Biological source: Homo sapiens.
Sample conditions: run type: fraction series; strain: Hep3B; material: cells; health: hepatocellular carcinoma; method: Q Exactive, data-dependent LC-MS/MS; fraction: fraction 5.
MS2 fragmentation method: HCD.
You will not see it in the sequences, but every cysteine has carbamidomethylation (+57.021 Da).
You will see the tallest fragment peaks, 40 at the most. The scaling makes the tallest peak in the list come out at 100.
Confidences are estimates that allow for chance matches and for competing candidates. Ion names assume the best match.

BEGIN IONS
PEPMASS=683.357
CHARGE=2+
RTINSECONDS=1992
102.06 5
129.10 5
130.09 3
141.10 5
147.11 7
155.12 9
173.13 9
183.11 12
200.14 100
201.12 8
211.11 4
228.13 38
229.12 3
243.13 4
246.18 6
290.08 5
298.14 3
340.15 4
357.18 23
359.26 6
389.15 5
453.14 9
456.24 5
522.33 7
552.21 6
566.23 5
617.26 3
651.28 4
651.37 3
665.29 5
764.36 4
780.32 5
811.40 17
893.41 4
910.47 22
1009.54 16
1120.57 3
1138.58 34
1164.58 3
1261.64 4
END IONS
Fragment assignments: y1 +K (147.11), y2 +V (246.18), y3 +I (359.26), y4 +Y (522.33), y5 +E (651.37), y6 +C (811.40), y7 +V (910.47), y8 +V (1009.54), y9 +E (1138.58), b2 +NI (228.13), b3 +E (357.18), b4 +V (456.24), y1-H2O (129.10), y1-NH3 (130.09), y9-H2O (1120.57), b2-NH3 (211.11), b3-NH3 (340.15), a2 (200.14), EV-CO internal (201.12), EV internal (229.12), IE internal (243.13), CE internal (290.08), VCE internal (389.15), CEY internal (453.14), VCEY internal (552.21), CEYI internal (566.23), imm. E (102.06)
Proposed sequence: NIEVVCEYIVK (0.99)
Modified residues: only the fixed ones; Molecular formula: C61H100N14O19S; Cleavages seen: 9 of 10; Observed mass: 1364.699 Da